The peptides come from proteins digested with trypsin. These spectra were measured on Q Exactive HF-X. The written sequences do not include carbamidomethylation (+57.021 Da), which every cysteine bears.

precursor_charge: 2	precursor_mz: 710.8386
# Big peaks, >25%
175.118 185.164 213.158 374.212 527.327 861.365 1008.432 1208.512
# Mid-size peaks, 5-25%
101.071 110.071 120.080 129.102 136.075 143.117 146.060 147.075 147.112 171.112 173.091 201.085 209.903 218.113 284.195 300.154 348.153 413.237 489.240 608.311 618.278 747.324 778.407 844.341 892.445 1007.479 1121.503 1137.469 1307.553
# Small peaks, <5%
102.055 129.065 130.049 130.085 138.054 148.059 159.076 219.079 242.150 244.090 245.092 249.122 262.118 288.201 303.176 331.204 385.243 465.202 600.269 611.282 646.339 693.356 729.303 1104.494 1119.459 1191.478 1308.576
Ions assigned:
- 175.118: y1
- 303.176: y2
- 374.212: y3
- 489.240: y4
- 618.278: y5
- 747.324: y6
- 861.365: y7
- 1008.432: y8
- 1137.469: y9
- 1208.512: y10
- 213.158: b2
- 284.195: b3
- 413.237: b4
- 600.269: y5-H2O
- 844.341: y7-NH3
- 1119.459: y9-H2O
- 1191.478: y10-NH3
- 185.164: a2
- 385.243: a4
- 143.117: internal-VA-CO
- 171.112: internal-VA
- 173.091: internal-AE-CO
- 201.085: internal-AE
- 244.090: internal-NE
- 262.118: internal-FN
- 300.154: internal-VAE
- 348.153: internal-AEF
- 101.071: Q immonium
- 102.055: E immonium
- 120.080: F immonium
Leading candidate: IVAEFNEEDAQR
Estimated confidence: 0.99
Calculated monoisotopic mass: 1419.6630 Da
Precursor error: -0.3 ppm
Share of listed intensity explained: 69%
Bond coverage: 10 of 11
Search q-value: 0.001
Measured neutral mass: 1419.663 Da
Residues the ladder does not order: I1-V2